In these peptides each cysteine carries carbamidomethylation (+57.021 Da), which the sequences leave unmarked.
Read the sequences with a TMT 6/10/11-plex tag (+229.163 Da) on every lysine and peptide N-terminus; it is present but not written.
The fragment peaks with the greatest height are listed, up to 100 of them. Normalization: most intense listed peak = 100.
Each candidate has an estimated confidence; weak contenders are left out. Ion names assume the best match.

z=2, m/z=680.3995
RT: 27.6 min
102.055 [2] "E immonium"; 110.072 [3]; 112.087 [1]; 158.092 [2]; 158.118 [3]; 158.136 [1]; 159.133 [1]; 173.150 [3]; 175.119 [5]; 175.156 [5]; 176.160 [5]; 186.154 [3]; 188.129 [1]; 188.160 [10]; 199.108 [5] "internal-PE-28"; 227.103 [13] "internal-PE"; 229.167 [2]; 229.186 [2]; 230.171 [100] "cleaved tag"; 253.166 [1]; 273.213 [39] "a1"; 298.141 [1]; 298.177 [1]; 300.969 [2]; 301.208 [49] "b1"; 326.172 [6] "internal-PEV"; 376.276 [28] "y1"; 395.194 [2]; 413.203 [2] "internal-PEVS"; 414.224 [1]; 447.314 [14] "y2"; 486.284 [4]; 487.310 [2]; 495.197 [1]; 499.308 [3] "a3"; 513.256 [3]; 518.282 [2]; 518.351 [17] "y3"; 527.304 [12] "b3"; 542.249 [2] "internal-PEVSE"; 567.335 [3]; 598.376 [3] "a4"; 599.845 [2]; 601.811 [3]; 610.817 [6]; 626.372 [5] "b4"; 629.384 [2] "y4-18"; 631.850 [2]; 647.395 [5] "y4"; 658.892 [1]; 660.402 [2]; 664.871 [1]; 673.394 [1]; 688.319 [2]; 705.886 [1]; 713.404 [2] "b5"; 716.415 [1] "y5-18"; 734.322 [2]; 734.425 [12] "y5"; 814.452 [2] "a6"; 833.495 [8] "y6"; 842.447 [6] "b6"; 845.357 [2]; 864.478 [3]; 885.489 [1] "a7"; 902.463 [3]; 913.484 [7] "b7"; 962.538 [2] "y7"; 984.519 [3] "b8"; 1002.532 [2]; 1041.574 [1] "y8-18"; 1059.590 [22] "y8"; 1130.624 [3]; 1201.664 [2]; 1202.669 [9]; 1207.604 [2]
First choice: APEVSEAAK (confidence 99%)
Modifications: only the fixed ones
Calculated monoisotopic mass: 1358.7811 Da
Precursor error: +2.4 ppm
Bond coverage: 8 of 8
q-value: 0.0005
Protein match: Melanoma-associated antigen D1 (Maged2, Q9ER67)
Observed mass: 1358.784 Da
Residues the ladder does not order: none

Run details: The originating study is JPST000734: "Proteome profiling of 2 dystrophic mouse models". Taxon: Mus musculus. Experimental condition: strain: C57BL/6 background; material: tibialis anterior muscle; health: mixed: healthy and Duchenne muscular dystrophy models; multiplexed genotypes: wild type, mdx, mdx52 (3 mice each); fraction: IEF fraction 49. The proteins were cleaved with trypsin. Precursors were fragmented using HCD; instrument: Q Exactive.